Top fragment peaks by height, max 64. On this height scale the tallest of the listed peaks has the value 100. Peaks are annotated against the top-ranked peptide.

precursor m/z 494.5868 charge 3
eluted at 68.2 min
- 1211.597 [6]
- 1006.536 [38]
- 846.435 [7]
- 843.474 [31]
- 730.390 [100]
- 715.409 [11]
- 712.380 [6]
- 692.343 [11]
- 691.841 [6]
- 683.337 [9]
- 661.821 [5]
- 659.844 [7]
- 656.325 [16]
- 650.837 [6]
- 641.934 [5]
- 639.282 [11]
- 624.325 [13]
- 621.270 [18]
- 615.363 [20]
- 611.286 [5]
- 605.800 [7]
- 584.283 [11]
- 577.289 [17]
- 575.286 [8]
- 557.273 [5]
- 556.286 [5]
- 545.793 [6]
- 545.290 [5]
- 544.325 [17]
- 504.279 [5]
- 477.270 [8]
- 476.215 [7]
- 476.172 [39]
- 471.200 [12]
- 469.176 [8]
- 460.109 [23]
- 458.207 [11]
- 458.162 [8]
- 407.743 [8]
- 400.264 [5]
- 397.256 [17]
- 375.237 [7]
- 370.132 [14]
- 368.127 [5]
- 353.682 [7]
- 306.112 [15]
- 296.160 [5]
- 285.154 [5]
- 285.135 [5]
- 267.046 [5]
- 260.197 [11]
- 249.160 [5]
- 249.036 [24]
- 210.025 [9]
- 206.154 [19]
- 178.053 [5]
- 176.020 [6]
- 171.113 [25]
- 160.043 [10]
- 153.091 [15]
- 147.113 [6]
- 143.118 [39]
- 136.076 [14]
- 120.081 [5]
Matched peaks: 147.113 (y1) | 260.197 (y2) | 397.256 (y3) | 544.325 (y4) | 615.363 (y5) | 730.390 (y6) | 843.474 (y7) | 1006.536 (y8) | 577.289 (y9++) | 605.800 (y10++) | 656.325 (y11++) | 691.841 (y12++) | 171.113 (b2) | 476.215 (b5) | 639.282 (b6) | 712.380 (y6-H2O) | 545.290 (y9-CH4SO++) | 624.325 (y11-CH4SO++) | 659.844 (y12-CH4SO++) | 458.207 (b5-H2O) | 575.286 (b6-CH4SO) | 621.270 (b6-H2O) | 143.118 (a2) | 611.286 (a6) | 285.135 (int. FH) | 306.112 (int. TGM[Oxidation]) | 368.127 (int. GM[Oxidation]Y) | 469.176 (int. TGM[Oxidation]Y) | 471.200 (int. DAFH) | 120.081 (imm F) | 136.076 (imm Y) | 545.793 (y9-CH4SO++ 13C)
Best hit: VATGM[Oxidation]YIDAFHLK [99%]
PTMs: oxidation on M5; Precursor error: +0.1 ppm; Matched intensity: 62%; Backbone bonds with an ion: 12 of 12; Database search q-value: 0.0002; Taxon: Dehalococcoides mccartyi; Neutral mass: 1480.739 Da; Order taken from the database: none

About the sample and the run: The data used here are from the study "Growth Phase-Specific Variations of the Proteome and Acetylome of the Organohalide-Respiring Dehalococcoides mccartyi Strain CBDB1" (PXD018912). Origin (species): Dehalococcoides mccartyi CBDB1. Recorded for this sample: strain: CBDB1; material: cells; medium: carbonate-buffered synthetic medium with acetate, hydrogen and 1,2,3-trichlorobenzene. For digestion, trypsin was used.